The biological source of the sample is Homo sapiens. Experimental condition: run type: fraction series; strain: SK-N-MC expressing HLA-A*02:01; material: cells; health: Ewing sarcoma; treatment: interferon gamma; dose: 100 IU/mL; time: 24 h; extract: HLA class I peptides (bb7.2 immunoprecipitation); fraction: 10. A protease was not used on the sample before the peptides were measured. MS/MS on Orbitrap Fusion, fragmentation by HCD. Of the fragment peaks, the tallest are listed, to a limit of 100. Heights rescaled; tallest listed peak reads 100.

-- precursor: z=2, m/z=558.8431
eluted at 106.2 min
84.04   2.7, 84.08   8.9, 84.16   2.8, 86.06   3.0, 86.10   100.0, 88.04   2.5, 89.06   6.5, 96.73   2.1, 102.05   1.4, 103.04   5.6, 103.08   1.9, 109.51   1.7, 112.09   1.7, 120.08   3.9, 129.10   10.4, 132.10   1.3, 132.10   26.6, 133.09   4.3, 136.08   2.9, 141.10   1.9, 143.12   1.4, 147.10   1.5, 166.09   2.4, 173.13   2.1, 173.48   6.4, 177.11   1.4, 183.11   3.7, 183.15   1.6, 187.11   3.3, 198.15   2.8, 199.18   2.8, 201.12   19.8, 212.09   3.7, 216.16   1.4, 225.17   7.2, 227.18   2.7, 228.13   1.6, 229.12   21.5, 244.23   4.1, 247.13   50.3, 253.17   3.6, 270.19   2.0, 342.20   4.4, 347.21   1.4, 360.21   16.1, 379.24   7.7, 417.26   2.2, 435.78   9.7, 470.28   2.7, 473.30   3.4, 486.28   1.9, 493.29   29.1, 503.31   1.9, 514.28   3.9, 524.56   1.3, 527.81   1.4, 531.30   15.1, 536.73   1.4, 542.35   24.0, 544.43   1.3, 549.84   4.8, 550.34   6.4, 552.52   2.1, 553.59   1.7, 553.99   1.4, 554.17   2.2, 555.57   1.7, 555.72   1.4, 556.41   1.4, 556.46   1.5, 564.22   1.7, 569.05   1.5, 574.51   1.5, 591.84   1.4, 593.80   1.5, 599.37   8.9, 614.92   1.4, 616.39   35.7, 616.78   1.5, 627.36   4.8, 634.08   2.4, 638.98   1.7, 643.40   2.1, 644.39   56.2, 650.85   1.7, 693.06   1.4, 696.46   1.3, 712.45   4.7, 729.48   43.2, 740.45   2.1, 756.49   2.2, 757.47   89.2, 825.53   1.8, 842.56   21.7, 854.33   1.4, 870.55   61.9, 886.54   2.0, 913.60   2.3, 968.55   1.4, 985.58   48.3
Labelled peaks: [(132.10, "y(1)"), (247.13, "y(2)"), (360.21, "y(3)"), (473.30, "y(4)"), (643.40, "y(6)"), (270.19, "b(2)"), (417.26, "b(3)"), (531.30, "b(5)"), (644.39, "b(6)"), (757.47, "b(7)"), (379.24, "b(7)++"), (870.55, "b(8)"), (435.78, "b(8)++"), (985.58, "b(9)"), (493.29, "b(9)++"), (229.12, "y(2)-H2O"), (342.20, "y(3)-H2O"), (253.17, "b(2)-NH3"), (514.28, "b(5)-NH3"), (627.36, "b(6)-NH3"), (740.45, "b(7)-NH3"), (968.55, "b(9)-NH3"), (503.31, "a(5)"), (616.39, "a(6)"), (729.48, "a(7)"), (842.56, "a(8)"), (549.84, "prec-H2O++"), (199.18, "int. LI-CO"), (227.18, "int. LI"), (228.13, "int. GGL"), (86.10, "imm. L/I"), (88.04, "imm. D"), (112.09, "imm. R-NH3"), (120.08, "imm. F"), (550.34, "prec-H2O++ isotope")]
Suggested sequence: RIFGGLILDI
Chance of being right: 50%
Lower-ranked matches: RLFGGLILDI, probability 50%
The I/L forms fit the peaks equally well.
Measured neutral mass: 1115.672 Da